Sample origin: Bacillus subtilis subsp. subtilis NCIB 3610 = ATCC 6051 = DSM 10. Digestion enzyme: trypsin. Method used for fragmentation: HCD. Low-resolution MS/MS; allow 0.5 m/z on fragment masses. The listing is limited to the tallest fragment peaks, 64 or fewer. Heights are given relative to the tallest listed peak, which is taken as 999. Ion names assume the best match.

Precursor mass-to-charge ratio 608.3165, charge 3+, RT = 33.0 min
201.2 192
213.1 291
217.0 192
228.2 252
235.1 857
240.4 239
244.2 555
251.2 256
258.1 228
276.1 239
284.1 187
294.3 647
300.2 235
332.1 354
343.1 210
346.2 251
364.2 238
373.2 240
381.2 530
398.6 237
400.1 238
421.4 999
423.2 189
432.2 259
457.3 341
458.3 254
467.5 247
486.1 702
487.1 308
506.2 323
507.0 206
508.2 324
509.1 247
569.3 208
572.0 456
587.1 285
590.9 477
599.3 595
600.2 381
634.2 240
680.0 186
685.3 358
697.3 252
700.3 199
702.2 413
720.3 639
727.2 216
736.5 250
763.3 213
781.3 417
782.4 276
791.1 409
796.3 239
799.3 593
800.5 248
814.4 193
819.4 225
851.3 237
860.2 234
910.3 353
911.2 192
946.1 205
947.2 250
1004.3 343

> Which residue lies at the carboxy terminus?
Lysine, written K.

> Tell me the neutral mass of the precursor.
1821.928 Da, obtained as 3 × (m/z − 1.00728).

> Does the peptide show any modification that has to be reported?
No, none to report.

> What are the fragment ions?
y2+ at 276.1; y3+ at 432.2; y5+ at 634.2; y6+ at 781.3; y7+ at 910.3; b2+ at 258.1; b3+ at 373.2; b4+ at 486.1; b5+ at 599.3; b5++ at 300.2; b6+ at 727.2; b6++ at 364.2; b7+ at 814.4; b8++ at 457.3; y6-H2O+ at 763.3; b4+ isotope at 487.1; y7+ isotope at 911.2

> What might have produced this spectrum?
1) RTDLIQSVEFSDREK (secure, 99%)